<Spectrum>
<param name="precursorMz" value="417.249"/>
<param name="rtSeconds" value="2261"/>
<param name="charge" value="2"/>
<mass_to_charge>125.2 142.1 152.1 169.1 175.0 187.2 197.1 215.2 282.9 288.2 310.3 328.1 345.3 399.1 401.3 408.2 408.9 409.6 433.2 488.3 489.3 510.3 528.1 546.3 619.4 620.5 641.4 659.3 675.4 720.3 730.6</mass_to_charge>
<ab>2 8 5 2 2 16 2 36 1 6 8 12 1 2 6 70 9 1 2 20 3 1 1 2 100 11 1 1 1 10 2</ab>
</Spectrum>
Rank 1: LTMSILR [high, 99%]
Mods: none | Elemental formula: C36H68N10O10S | Calculated mass: 832.4841 Da | Intensity explained: 88% | Backbone bonds with an ion: 5 of 6 | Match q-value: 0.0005 | Neutral mass: 832.483 Da | Order not shown by the fragments: L6-R7
Annotated peaks:
y_2: 288.2
y_3: 401.3
y_4: 488.3
y_5: 619.4
y_5(2+): 310.3
y_6: 720.3
b_2: 215.2
b_4: 433.2
b_5: 546.3
b_3-H2O: 328.1
a_2: 187.2
precursor-H2O(2+): 408.2
y_4 isotope: 489.3
y_5 isotope: 620.5

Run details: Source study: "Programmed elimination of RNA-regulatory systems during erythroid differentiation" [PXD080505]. The study's record names Homo sapiens and Mus musculus. Sample conditions: material: sorted blood reticulocytes; method: TMT multiplexed, SPS-MS3 with FAIMS; fraction: BPRP fraction 03. The peptides result from digestion with trypsin. Spectra were acquired by CID fragmentation. Expect fragment mass errors of up to 0.5 m/z.